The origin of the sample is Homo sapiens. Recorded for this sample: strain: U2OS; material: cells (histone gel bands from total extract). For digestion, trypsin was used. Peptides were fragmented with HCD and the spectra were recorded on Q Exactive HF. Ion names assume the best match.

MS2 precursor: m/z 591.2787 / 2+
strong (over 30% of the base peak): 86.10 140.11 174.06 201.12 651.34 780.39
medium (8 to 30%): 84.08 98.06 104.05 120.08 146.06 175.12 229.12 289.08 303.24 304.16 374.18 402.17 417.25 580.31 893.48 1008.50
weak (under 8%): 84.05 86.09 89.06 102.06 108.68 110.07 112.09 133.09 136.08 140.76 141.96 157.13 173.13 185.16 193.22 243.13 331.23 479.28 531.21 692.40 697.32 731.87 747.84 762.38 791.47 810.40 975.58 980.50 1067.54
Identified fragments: y1 175.12, y2 304.16, y3 417.25, y4 580.31, y5 651.34, y6 780.39, y7 893.48, y8 1008.50, b1 174.06, b2 289.08, b3 402.17, b4 531.21, y6-H2O 762.38, a1 146.06, a3 374.18, internal DI-CO 201.12, internal DI 229.12, internal IE 243.13, imm. E-H2O 84.05, imm. L/I 86.10, imm. E 102.06, imm. M 104.05, imm. R-NH3 112.09, imm. Y 136.08
Best candidate: [Acetyl]-MDIEAYLER
Conf.: 99%
Other candidates: none
Mods: acetylation on the N-terminus
Mass error: -0.5 ppm
Share of listed intensity explained: 72%
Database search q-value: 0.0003
Protein: Arylamine N-acetyltransferase 1 (NAT1, P18440)
Observed mass: 1180.543 Da